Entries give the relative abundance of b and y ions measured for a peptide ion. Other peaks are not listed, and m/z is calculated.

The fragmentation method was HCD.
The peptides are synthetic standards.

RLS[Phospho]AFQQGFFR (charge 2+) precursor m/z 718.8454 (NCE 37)
<peaks>
175.119 | 1.000 = y1+
270.192 | 0.430 = b2+
322.187 | 0.290 = y2+
469.256 | 0.100 = y3+
526.277 | 0.260 = y4+
654.336 | 0.220 = y5+
782.394 | 0.270 = y6+
929.463 | 0.340 = y7+
968.435 | 0.050 = b8+
1000.500 | 0.920 = y8+
</peaks>

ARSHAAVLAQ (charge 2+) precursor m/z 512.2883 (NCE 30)
<peaks>
147.076 | 0.610 = y1+
218.114 | 0.480 = y2+
262.140 | 0.070 = b5++
297.659 | 0.410 = b6++
331.198 | 0.090 = y3+
347.193 | 1.000 = b7++
403.735 | 0.560 = b8++
430.266 | 0.020 = y4+
439.254 | 0.220 = b9++
452.236 | 0.040 = b4+
523.274 | 0.050 = b5+
594.311 | 0.170 = b6+
693.379 | 0.440 = b7+
806.463 | 0.380 = b8+
877.500 | 0.320 = b9+
</peaks>

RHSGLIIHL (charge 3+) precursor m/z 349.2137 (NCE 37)
<peaks>
132.102 | 0.070 = y1+
147.587 | 0.510 = b2++
191.103 | 0.190 = b3++
219.614 | 0.150 = b4++
269.161 | 1.000 = y2+
276.156 | 0.040 = b5++
294.167 | 0.500 = b2+
381.199 | 0.050 = b3+
382.245 | 0.110 = y3+
438.221 | 0.670 = b4+
495.329 | 0.030 = y4+
551.305 | 0.820 = b5+
664.389 | 0.240 = b6+
</peaks>

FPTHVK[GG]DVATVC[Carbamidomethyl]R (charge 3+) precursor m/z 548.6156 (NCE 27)
<peaks>
175.119 | 0.050 = y1+
245.128 | 0.060 = b2+
268.136 | 0.050 = y4++
303.655 | 0.050 = y5++
335.150 | 0.090 = y2+
353.189 | 0.020 = y6++
412.724 | 0.100 = b6++
434.218 | 0.230 = y3+
470.238 | 0.170 = b7++
483.235 | 0.060 = b4+
519.772 | 0.350 = b8++
531.772 | 0.120 = y8++
535.266 | 0.780 = y4+
555.291 | 0.220 = b9++
581.306 | 0.060 = y9++
582.303 | 0.130 = b5+
605.814 | 0.040 = b10++
606.303 | 1.000 = y5+
649.835 | 0.100 = y10++
700.359 | 0.370 = y11++
705.371 | 0.170 = y6+
748.886 | 0.700 = y12++
820.398 | 0.230 = y7+
824.441 | 0.060 = b6+
939.468 | 0.100 = b7+
1038.537 | 0.030 = b8+
1062.536 | 0.030 = y8+
1161.604 | 0.020 = y9+
</peaks>

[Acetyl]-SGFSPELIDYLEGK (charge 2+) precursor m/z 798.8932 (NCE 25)
<peaks>
147.113 | 0.040 = y1+
204.134 | 0.130 = y2+
333.177 | 0.100 = y3+
334.140 | 0.410 = b3+
421.172 | 0.480 = b4+
446.261 | 0.080 = y4+
540.285 | 0.030 = y9++
588.811 | 0.880 = y10++
609.324 | 0.090 = y5+
632.327 | 0.320 = y11++
647.267 | 0.060 = b6+
724.351 | 0.280 = y6+
760.351 | 0.100 = b7+
837.435 | 0.240 = y7+
873.435 | 0.040 = b8+
950.519 | 0.130 = y8+
1079.562 | 0.070 = y9+
1176.615 | 1.000 = y10+
1263.647 | 0.390 = y11+
</peaks>

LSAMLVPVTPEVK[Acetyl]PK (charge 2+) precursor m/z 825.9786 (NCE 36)
<peaks>
147.113 | 0.040 = y1+
201.123 | 0.060 = b2+
244.166 | 0.130 = y2+
272.160 | 0.250 = b3+
403.201 | 0.430 = b4+
414.271 | 0.330 = y3+
513.340 | 0.120 = y4+
516.285 | 0.090 = b5+
642.382 | 0.010 = y5+
739.435 | 0.520 = y6+
840.483 | 0.170 = y7+
939.551 | 0.050 = y8+
1036.604 | 1.000 = y9+
1135.672 | 0.140 = y10+
1248.756 | 0.040 = y11+
</peaks>